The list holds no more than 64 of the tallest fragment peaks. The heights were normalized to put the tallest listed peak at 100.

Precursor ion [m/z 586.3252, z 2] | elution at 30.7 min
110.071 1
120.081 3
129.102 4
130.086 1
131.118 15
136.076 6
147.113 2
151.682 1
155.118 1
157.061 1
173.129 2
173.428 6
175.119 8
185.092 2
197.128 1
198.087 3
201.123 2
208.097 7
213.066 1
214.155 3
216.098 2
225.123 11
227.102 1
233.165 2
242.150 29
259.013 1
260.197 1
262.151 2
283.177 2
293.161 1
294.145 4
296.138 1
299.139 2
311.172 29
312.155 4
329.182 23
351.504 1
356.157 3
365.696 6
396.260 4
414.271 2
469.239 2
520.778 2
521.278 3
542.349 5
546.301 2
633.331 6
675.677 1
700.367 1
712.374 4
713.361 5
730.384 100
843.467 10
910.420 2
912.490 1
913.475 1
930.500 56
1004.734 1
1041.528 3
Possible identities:
1. LQSLPSGNISR: almost certain
Molecular formula: C49H86N16O17
Calculated mass: 1170.6357 Da
Error: +0.1 ppm
Intensity explained: 79%
Bond coverage: 7 of 10
Neutral mass: 1170.636 Da
Order taken from the database: L1-Q2, G7-I9
Peak labels:
173.129 internal SL-CO
175.119 y1
185.092 internal PS
198.087 internal QS-H2O
201.123 internal SL
214.155 a2
216.098 internal QS
225.123 b2-NH3
242.150 b2
262.151 y2
311.172 b3-H2O
312.155 b3-NH3
329.182 b3
356.157 internal PSGN
365.696 y7 2+
469.239 internal PSGNI
520.778 y10-H2O 2+
546.301 y5
633.331 y6
712.374 y7-H2O
713.361 y7-NH3
730.384 y7
843.467 y8
912.490 y9-H2O
913.475 y9-NH3
930.500 y9
1041.528 y10-NH3

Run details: For digestion, trypsin was used. Spectra were recorded on Orbitrap Fusion using HCD fragmentation.